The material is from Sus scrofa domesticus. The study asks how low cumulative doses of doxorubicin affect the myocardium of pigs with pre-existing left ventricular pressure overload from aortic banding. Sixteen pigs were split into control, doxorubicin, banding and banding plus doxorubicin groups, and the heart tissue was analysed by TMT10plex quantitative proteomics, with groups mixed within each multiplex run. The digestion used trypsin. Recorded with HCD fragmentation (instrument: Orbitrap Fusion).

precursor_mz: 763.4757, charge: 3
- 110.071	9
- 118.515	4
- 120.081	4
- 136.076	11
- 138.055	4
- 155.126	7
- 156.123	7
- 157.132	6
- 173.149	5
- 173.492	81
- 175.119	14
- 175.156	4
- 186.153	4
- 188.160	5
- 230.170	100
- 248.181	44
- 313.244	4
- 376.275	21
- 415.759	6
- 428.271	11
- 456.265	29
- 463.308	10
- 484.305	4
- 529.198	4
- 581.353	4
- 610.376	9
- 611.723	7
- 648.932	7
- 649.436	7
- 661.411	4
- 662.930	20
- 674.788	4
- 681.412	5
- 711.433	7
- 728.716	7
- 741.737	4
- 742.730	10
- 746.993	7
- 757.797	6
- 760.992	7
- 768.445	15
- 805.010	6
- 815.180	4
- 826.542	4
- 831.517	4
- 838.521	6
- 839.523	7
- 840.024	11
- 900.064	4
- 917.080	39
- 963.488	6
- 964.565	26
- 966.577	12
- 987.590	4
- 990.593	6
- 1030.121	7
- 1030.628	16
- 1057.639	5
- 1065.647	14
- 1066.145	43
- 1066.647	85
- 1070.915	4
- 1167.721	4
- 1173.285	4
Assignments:
* 120.081 = F immonium
* 230.170 = tag ion
* 376.275 = y1+
* 428.271 = a2+
* 456.265 = b2+
* 463.308 = y2+
* 484.305 = b5++
* 610.376 = y3+
* 611.723 = y11+++
* 661.411 = y8++
* 662.930 = b6++
* 681.412 = y4+
* 757.797 = p-NH3+++
* 760.992 = b8++
* 768.445 = y5+
* 831.517 = b10-NH3++
* 840.024 = b10++
* 917.080 = y11++
* 964.565 = y7+
Best candidate: [+229.1629]-PEPGK[+229.1629]K[+229.1629]PVSAFSK[+229.1629] (secure)
Error: -1.0 ppm | Explained intensity: 39% | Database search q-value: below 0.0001 | Measured neutral mass: 2287.405 Da